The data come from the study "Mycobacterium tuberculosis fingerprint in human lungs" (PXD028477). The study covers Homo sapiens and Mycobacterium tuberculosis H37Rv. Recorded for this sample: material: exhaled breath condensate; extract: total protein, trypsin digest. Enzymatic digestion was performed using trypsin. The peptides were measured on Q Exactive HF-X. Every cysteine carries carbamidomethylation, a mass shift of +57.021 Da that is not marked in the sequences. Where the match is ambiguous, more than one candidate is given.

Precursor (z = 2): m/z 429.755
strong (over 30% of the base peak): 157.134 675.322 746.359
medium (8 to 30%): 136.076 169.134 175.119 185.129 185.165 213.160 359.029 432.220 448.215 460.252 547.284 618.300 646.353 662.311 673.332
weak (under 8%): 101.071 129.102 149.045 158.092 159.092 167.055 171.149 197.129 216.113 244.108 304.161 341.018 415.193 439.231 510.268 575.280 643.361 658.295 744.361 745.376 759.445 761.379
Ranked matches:
#1 VLVVTGDR	0.99
Share of listed intensity explained: 20%; Protein match: DNA polymerase I (polA, P9WNU5); Organism: Mycobacterium tuberculosis; Measured neutral mass: 857.495 Da
Explained peaks: {"y1-17": 158.092, "y1": 175.119, "a2": 185.165, "b2": 213.160, "y4": 448.215, "y5": 547.284, "y6": 646.353}
Likely interfering peptide: LAGWQER/2 at m/z 430.23, with b2 185.129, y2 304.161, y3 432.220, y4 618.300, y5 675.322, y6 746.359